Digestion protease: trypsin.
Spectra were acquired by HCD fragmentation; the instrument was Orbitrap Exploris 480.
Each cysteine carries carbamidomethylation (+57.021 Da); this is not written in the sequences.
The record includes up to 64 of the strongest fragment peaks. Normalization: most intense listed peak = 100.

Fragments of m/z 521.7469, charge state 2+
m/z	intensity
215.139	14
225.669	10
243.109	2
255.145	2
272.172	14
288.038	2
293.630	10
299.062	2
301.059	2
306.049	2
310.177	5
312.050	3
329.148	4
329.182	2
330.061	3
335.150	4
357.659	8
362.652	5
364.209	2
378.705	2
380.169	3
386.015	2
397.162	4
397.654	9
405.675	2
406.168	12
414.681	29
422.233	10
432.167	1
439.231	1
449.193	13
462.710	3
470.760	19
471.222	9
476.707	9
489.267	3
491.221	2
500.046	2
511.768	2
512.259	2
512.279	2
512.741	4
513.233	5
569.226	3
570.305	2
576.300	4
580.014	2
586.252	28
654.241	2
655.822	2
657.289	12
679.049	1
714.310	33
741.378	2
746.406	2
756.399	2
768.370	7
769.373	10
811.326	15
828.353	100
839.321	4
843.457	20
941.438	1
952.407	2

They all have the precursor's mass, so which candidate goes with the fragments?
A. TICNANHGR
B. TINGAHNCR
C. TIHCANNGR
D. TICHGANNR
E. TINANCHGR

Answer: B (TINGAHNCR). b and y ions matched: 5 for A, 14 for B, 5 for C, 5 for D and 8 for E.

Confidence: 99%
Labelled peaks: 215.139 b2 | 243.109 int NGA | 293.630 y4 2+ | 329.148 y5 2+ | 329.182 b3 | 335.150 y2 | 357.659 y6 2+ | 380.169 int NGAH | 406.168 y7-NH3 2+ | 414.681 y7 2+ | 432.167 y3-NH3 | 439.231 b5-H2O | 449.193 y3 | 462.710 y8-NH3 2+ | 471.222 y8 2+ | 512.741 p-H2O 2+ | 513.233 p-NH3 2+ | 569.226 y4-NH3 | 586.252 y4 | 657.289 y5 | 714.310 y6 | 811.326 y7-NH3 | 828.353 y7 | 941.438 y8